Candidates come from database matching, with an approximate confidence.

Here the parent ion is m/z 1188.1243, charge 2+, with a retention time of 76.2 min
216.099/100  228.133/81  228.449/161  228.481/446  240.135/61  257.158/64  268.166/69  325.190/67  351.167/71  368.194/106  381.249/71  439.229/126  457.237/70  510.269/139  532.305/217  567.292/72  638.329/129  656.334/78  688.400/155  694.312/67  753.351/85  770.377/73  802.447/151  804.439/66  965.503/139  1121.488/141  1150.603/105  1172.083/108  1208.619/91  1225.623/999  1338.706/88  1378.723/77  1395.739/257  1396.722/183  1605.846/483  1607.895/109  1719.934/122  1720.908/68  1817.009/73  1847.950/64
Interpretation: SAGLGAAGANPLGLPYYNGVGTVQK
Estimated confidence: 99%
Other possibilities: none in contention
Mods: none; Elemental formula: C106H167N29O33; Monoisotopic mass: 2374.2281 Da; Precursor error: +2.5 ppm; Explained intensity: 71%; Backbone bonds with an ion: 12 of 24; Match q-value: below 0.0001; Source protein: LIM/homeobox protein Lhx2 (LHX2, P50458); Position in protein: 198-222; Protein's organism: Homo sapiens
Peak identities:
216.099/100 [b3]  228.133/81 [VQ internal]  228.449/161 [unknown]  228.481/446 [unknown]  240.135/61 [unknown]  257.158/64 [y2-H2O]  268.166/69 [PLG internal]  325.190/67 [unknown]  351.167/71 [unknown]  368.194/106 [b5-H2O]  381.249/71 [PLGL internal]  439.229/126 [b6-H2O]  457.237/70 [b6]  510.269/139 [b7-H2O]  532.305/217 [y5]  567.292/72 [b8-H2O]  638.329/129 [b9-H2O]  656.334/78 [b9]  688.400/155 [y7]  694.312/67 [unknown]  753.351/85 [b10-NH3]  770.377/73 [b10]  802.447/151 [y8]  804.439/66 [unknown]  965.503/139 [y9]  1121.488/141 [unknown]  1150.603/105 [b14]  1172.083/108 [unknown]  1208.619/91 [unknown]  1225.623/999 [y11]  1338.706/88 [y12]  1378.723/77 [y13-NH3]  1395.739/257 [y13]  1396.722/183 [unknown]  1605.846/483 [y15]  1607.895/109 [unknown]  1719.934/122 [y16]  1720.908/68 [unknown]  1817.009/73 [unknown]  1847.950/64 [y18]

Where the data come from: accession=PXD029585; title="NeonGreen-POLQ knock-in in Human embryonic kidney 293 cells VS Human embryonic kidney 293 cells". Species: Homo sapiens. Sample details: strain: HEK-293T; material: nuclear extract; extract: mNeonGreen-Trap immunoprecipitation. Digestion was done with trypsin. Precursors were fragmented using HCD; instrument: Orbitrap Exploris 480.